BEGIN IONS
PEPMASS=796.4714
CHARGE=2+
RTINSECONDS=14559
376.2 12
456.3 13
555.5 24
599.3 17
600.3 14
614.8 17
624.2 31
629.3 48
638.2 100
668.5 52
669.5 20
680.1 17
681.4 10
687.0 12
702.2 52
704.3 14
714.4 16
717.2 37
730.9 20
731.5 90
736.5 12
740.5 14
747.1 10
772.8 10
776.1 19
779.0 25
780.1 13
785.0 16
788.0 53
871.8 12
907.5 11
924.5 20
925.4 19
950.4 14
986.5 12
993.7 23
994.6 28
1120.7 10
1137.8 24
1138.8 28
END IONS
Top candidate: [+229.1629]-LLVIPIDGSHWL, confident, 99%
Mass error: -3.4 ppm; Explained intensity: 37%; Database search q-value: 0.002; Observed mass: 1590.928 Da; Peptide ends: one end was not made by the enzyme
Assignments: b2 at 456.3, b3 at 555.5, y5 at 599.3, b10^2 at 638.2, b4 at 668.5, b4 iso1 at 669.5, y6 at 714.4, prec-18^2 at 788.0, y8 at 924.5, b7 at 993.7, b9 at 1137.8

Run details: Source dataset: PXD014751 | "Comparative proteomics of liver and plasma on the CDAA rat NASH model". Sample from Rattus norvegicus. Recorded for this sample: strain: Han Wistar (RjHan:WI); time: 12 weeks on diet; diet: CDAA and CSAA animals mixed in one TMT plex. Enzymatic digestion was performed using trypsin. Measured on Orbitrap Fusion Lumos (CID). Fragments were measured at unit resolution, so match them within 0.5 m/z.